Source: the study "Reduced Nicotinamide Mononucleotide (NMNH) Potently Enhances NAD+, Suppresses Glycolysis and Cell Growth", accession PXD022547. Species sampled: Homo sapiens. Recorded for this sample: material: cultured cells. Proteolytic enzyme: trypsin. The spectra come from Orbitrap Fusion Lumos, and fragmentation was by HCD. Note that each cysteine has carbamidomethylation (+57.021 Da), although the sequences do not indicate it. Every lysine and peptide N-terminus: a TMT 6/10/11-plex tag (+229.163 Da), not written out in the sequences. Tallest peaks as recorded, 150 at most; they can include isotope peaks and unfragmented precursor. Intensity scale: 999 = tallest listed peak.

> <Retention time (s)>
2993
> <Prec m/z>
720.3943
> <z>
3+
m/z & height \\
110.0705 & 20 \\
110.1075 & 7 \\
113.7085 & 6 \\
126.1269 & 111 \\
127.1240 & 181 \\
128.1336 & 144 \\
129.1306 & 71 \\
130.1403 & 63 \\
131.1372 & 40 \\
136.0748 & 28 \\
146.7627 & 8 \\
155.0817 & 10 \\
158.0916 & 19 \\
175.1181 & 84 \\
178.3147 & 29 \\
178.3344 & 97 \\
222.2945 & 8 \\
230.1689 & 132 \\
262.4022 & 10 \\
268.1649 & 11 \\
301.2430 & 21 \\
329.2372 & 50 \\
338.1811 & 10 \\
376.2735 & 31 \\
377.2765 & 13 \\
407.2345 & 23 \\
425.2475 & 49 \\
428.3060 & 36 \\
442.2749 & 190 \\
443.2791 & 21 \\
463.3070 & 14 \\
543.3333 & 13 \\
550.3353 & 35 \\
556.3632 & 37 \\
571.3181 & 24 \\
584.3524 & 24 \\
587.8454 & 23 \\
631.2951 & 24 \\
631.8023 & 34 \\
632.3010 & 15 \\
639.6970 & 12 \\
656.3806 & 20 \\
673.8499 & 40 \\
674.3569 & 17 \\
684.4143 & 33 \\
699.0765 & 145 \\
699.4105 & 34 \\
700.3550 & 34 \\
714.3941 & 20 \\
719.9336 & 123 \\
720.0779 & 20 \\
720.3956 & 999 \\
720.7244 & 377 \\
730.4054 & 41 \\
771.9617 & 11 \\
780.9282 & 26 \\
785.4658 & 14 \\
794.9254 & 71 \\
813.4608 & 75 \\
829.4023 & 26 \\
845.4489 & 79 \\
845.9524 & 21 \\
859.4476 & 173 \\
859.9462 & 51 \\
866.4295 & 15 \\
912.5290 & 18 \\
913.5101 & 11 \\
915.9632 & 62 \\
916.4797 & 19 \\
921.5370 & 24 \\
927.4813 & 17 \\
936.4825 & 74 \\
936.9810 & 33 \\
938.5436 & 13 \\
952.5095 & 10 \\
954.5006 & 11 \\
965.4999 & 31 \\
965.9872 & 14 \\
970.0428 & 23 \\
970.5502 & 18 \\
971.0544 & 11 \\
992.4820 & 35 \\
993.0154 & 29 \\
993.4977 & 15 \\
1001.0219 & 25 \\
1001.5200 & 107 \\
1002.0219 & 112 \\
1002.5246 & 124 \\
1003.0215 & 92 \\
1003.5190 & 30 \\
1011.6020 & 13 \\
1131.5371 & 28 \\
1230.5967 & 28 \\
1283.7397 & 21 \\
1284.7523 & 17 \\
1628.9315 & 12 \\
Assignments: y1 +R = 175.1181, y4 +PGL = 442.2749, y5 +E = 571.3181, y6 +E = 700.3550, y7 +E = 829.4023, y11^2+ = 673.8499, y14^2+ +QQE = 866.4295, y15^2+ +V = 915.9632, b1 +V = 329.2372, b2 +V = 428.3060, b3 +Q = 556.3632, b4 +Q = 684.4143, b5 +E = 813.4608, b6 +V = 912.5290, b7 +V = 1011.6020, b8^2+ +R = 584.3524, b10^2+ +YE = 730.4054, b11^2+ +E = 794.9254, b12^2+ +E = 859.4476, b14^2+ +PG = 936.4825, b15^2+ +L = 993.0154, y1-NH3 = 158.0916, y4-NH3 = 425.2475, y9-NH3 = 1131.5371, y10-NH3 = 1230.5967, b14-H2O^2+ = 927.4813, a1 = 301.2430, a5 = 785.4658, p-H2O^3+ = 714.3941, PG internal = 155.0817, PGL internal = 268.1649, imm Y = 136.0748, cleaved tag = 230.1689, reporter = 126.1269, reporter = 127.1240, reporter = 128.1336, reporter = 129.1306, reporter = 130.1403, reporter = 131.1372, y4 isotope = 443.2791, y11^2+ isotope = 674.3569, b12^2+ isotope = 859.9462, b14^2+ isotope = 936.9810
Peptide: VVQQEVVRYEEEPGLR (prob. 0.99)
Mods: only the fixed ones
Precursor error: +1.2 ppm
Matched intensity: 42%
Cleavages seen: 14 of 15
Order taken from the database: P13-G14